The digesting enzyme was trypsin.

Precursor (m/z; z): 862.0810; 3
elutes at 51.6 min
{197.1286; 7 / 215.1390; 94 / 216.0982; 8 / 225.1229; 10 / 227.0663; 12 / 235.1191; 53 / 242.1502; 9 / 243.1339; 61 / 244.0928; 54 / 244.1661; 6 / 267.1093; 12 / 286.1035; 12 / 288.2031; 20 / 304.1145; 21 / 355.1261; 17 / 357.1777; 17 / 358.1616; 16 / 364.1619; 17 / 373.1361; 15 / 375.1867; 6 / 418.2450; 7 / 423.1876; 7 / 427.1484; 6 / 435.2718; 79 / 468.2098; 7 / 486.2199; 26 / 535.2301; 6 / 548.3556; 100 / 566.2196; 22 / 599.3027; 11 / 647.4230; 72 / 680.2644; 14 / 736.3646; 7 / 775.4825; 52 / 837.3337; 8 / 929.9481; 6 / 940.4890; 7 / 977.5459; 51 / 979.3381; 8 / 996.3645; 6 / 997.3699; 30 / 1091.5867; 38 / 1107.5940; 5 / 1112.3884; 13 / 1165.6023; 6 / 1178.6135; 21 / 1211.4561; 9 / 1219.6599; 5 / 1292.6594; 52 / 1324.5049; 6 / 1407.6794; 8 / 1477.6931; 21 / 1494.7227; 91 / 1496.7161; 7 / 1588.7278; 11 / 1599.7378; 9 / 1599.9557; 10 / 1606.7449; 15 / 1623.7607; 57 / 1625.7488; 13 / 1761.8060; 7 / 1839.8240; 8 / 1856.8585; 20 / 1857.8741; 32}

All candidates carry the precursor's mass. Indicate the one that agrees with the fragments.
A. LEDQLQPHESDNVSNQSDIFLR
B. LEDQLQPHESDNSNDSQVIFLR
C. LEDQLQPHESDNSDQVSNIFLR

LEDQLQPHESDNSNDSQVIFLR, listed as B. Ion types: b and y; matched: 13 for A, 17 for B and 14 for C.

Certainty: almost certain
Annotated peaks: y2 = 288.20 | y3 = 435.27 | y4 = 548.36 | y5 = 647.42 | y6 = 775.48 | y8 = 977.55 | y9 = 1091.59 | y10 = 1178.61 | y11 = 1292.66 | y12 = 1407.68 | y13 = 1494.72 | y14 = 1623.76 | y16 = 1857.87 | b2 = 243.13 | b3 = 358.16 | b4 = 486.22 | b5 = 599.30 | y3-NH3 = 418.25 | y13-NH3 = 1477.69 | y14-NH3 = 1606.74 | b2-H2O = 225.12 | b4-H2O = 468.21 | a2 = 215.14 | internal-SQ = 216.10 | internal-PH = 235.12 | internal-QL = 242.15 | internal-DQ = 244.09 | internal-HE = 267.11 | internal-EDQ-H2O = 355.13 | internal-DQL = 357.18 | internal-PHE = 364.16 | internal-EDQ = 373.14 | internal-PHESD = 566.22 | internal-PHESDN = 680.26